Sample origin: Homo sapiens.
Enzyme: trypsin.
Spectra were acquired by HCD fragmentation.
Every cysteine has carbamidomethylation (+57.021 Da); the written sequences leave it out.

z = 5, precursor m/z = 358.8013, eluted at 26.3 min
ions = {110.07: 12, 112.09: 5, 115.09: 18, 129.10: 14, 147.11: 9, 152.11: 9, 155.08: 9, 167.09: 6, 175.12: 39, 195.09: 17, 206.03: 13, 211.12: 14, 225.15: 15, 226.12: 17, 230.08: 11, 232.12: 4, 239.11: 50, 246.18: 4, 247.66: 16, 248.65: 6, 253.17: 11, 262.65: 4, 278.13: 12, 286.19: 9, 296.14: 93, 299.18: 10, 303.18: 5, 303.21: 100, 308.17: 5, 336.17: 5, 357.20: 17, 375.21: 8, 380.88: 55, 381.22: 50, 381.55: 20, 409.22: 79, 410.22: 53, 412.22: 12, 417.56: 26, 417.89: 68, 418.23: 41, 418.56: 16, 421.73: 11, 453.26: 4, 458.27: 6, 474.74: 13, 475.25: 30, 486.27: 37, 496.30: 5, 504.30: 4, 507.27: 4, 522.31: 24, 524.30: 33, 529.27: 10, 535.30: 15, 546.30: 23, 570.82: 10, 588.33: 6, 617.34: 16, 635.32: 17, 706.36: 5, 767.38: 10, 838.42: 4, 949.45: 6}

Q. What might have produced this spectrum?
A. THGLLQAARPQAQDKR (0.99)

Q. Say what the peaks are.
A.
imm H 110.07
imm R-NH3 112.09
y2²⁺ 152.11
HG-CO internal 167.09
y1 175.12
HG internal 195.09
a2 211.12
PQ internal 226.12
b2 239.11
b3-H2O 278.13
y2-NH3 286.19
b3 296.14
AAR internal 299.18
y2 303.21
HGL internal 308.17
y9³⁺ 357.20
y10³⁺ 380.88
b4 409.22
y7²⁺ 421.73
ARPQ internal 453.26
b5-H2O 504.30
b5 522.31
y4-NH3 529.27
y9²⁺ 535.30
y4 546.30
y10²⁺ 570.82
y5 617.34

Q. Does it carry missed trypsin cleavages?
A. Missed after K15; count 1.

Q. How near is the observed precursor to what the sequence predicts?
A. That is an error of -0.3 ppm, since the calculated m/z is 358.8014.

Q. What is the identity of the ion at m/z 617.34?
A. The peak at m/z 617.34 is assigned to y5, which represents the last 5 residues (AQDKR), charge 1+.

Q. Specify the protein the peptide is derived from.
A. Protein FAM90A3 (FAM90A3, A0A8V8TPE2), residues 247 to 262; the same sequence is also encoded elsewhere (other genes: 13).